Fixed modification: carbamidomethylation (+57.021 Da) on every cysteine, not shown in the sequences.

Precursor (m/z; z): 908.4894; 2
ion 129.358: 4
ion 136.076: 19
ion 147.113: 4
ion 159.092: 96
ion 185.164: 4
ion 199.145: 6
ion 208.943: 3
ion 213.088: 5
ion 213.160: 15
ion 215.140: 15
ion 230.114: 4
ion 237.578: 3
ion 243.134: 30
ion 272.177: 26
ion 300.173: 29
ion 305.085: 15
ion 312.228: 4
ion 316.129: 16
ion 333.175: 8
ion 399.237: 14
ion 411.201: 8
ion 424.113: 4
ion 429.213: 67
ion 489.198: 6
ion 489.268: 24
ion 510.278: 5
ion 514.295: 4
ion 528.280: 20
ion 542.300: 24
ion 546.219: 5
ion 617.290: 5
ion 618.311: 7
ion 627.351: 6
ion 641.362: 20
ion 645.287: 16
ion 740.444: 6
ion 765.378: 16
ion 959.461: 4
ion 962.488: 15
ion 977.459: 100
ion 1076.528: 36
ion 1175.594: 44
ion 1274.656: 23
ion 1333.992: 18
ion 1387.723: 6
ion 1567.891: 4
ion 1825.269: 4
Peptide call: IEWLVVVPDFEGVGEK - 0.90
Mass error: +10.3 ppm
Explained intensity: 85%
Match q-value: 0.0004
Source protein: YCII-related domain-containing protein (SMACR_05525, A0A8S8ZXJ2)
Residues: 76-91
Neutral mass: 1814.964 Da
Identified fragments: y9 (977.46), immonium W (159.09), b3 (429.21), y11 (1175.59), y10 (1076.53), b2 (243.13), WL internal (300.17), WL-CO internal (272.18), y5 (489.27), b4 (542.30), y12 (1274.66), b5 (641.36), EWLV internal (528.28), EW internal (316.13), y7 (765.38), PDFEGV internal (645.29), a2 (215.14), LV internal (213.16), WLV internal (399.24), b3-H2O (411.20), y3 (333.18), y6 (618.31), b6 (740.44), VV internal (199.15), PDFE internal (489.20), PD internal (213.09), PDFEG internal (546.22), LVV internal (312.23), LV-CO internal (185.16), y1 (147.11)

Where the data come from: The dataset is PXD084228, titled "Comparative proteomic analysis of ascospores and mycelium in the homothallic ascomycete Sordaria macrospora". The sample was prepared from Sordaria macrospora. The enzyme used for digestion was trypsin. The spectra come from Q Exactive HF, and fragmentation was by HCD.